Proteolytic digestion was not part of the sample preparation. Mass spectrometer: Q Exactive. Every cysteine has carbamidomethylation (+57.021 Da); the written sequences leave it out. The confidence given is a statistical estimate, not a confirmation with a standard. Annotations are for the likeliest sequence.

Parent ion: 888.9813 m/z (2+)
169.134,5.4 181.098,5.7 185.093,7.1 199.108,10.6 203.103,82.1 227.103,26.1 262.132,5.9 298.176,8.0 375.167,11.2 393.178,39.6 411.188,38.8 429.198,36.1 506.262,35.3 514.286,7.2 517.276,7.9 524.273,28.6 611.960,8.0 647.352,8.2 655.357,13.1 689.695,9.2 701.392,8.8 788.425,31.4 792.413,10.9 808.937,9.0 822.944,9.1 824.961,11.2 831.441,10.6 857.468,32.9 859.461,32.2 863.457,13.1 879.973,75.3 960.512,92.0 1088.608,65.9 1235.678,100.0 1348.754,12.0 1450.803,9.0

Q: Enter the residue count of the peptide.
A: Residues: 17.

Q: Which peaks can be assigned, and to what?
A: 517.276 = y5; 701.392 = y7; 788.425 = y8; 859.461 = y9; 960.512 = y10; 1088.608 = y11; 1235.678 = y12; 1348.754 = y13; 227.103 = b2; 429.198 = b4; 831.441 = b16++; 411.188 = b4-H2O; 524.273 = b5-H2O; 822.944 = b16-NH3++; 199.108 = a2; 879.973 = precursor-H2O++; 185.093 = internal TT-H2O; 203.103 = internal TT

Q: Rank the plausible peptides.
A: EPTTLFKTASALRSSAP (prob. 98%)

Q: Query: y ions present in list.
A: y5, y7, y8, y9, y10, y11, y12 and y13.

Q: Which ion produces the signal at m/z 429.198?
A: The annotation at m/z 429.198 is b4, which stands for the first 4 residues (EPTT), charge 1+.

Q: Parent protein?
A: C-C motif chemokine 2 (Ccl2, P10148, Mus musculus), residues 98 to 114.